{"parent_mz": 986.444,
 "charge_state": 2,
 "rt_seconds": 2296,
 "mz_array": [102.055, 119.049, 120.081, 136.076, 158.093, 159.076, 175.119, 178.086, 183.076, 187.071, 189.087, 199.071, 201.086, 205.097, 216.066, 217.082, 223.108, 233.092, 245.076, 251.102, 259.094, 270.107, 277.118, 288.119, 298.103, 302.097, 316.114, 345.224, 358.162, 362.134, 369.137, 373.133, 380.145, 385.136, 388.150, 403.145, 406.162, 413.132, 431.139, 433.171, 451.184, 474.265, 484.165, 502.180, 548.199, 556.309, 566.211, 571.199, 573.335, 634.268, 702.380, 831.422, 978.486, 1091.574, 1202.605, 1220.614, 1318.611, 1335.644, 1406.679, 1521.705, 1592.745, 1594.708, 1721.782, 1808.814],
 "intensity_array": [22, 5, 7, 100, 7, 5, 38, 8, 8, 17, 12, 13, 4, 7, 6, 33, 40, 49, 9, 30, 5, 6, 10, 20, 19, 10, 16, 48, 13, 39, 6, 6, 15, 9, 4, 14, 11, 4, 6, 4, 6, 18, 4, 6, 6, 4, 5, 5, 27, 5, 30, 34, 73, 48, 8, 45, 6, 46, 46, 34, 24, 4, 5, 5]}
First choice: YSEADADELFEEVEGLR, 0.99
Modifications: none
Formula: C85H126N20O34
Precursor neutral mass: 1970.873 Da
Termini: one end was not made by the enzyme
Residues the ladder does not order: G15-L16
Ions assigned:
m/z 102.055: imm E
m/z 120.081: imm F
m/z 136.076: imm Y
m/z 158.093: y1-NH3
m/z 159.076: internal AD-CO
m/z 175.119: y1
m/z 183.076: internal EA-H2O
m/z 187.071: internal AD
m/z 189.087: internal SE-CO
m/z 199.071: internal SE-H2O
m/z 201.086: internal EA
m/z 217.082: internal SE
m/z 223.108: a2
m/z 233.092: b2-H2O
m/z 245.076: internal DE
m/z 251.102: b2
m/z 259.094: internal EE
m/z 270.107: internal SEA-H2O
m/z 277.118: internal FE
m/z 288.119: internal SEA
m/z 298.103: internal EAD-H2O
m/z 302.097: internal DAD
m/z 316.114: internal EAD
m/z 345.224: y3
m/z 358.162: internal DEL
m/z 362.134: b3-H2O
m/z 373.133: internal ADAD
m/z 380.145: b3
m/z 388.150: internal FEE-H2O
m/z 403.145: internal SEAD
m/z 406.162: internal FEE
m/z 431.139: internal DADE
m/z 433.171: b4-H2O
m/z 451.184: b4
m/z 474.265: y4
m/z 548.199: b5-H2O
m/z 556.309: y5-NH3
m/z 566.211: b5
m/z 573.335: y5
m/z 702.380: y6
m/z 831.422: y7
m/z 978.486: y8
m/z 1091.574: y9
m/z 1202.605: y10-H2O
m/z 1220.614: y10
m/z 1318.611: y11-NH3
m/z 1335.644: y11
m/z 1406.679: y12
m/z 1521.705: y13
m/z 1592.745: y14
m/z 1721.782: y15
m/z 1808.814: y16

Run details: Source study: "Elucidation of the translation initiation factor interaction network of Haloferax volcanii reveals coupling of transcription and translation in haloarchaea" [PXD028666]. This sample is of Haloferax volcanii origin. The sample: material: cytoplasmic extract, nickel affinity eluate; extract: His6-tag co-affinity isolation, tryptic digest. The protease used was trypsin. MS2 spectra: HCD, acquired on LTQ Orbitrap Velos.